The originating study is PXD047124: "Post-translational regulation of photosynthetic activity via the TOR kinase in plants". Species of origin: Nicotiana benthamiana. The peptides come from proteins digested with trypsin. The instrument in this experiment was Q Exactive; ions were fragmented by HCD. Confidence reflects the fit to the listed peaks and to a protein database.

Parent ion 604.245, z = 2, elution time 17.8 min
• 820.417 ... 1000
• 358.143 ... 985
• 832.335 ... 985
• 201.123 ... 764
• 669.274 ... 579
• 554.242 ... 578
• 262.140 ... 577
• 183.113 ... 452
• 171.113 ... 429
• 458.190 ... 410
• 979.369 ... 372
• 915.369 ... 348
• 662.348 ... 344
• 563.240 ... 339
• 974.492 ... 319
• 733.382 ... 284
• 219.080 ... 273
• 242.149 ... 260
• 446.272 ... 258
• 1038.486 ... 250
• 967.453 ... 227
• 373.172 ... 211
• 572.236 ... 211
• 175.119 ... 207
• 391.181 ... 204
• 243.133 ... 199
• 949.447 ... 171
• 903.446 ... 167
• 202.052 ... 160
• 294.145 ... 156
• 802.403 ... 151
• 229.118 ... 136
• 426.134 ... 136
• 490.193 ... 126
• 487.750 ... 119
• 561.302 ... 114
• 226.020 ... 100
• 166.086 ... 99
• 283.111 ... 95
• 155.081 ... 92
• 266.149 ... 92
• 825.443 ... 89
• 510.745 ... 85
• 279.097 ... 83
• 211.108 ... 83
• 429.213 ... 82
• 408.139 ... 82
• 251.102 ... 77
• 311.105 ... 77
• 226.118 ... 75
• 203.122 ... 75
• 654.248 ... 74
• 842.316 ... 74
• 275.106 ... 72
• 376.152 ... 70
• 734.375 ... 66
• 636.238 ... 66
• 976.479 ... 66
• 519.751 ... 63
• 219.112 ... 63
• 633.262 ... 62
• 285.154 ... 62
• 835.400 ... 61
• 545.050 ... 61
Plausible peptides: {"EVM(+15.99)YDYEDK": "near certain, 99%"}
Monoisotopic mass: 1206.4751 Da; Cleavages seen: 6 of 8; Observed mass: 1206.475 Da; Order not fixed by the main ion series: E1-V2, D8-K9
Interpreted peaks:
- a(2), 201.123
- b(2)-H2O, 211.108
- b(2), 229.118
- y(2), 262.140
- b(3)-H2O, 358.143
- y(3)-H2O, 373.172
- b(3), 376.152
- y(3), 391.181
- int DYE, 408.139
- int M(+15.99)YD, 426.134
- y(7)-CH4SO++, 458.190
- y(7)++, 490.193
- y(4), 554.242
- b(5)-H2O, 636.238
- b(5), 654.248
- y(5), 669.274
- y(6), 832.335
- y(7)-CH4SO, 915.369
- y(7), 979.369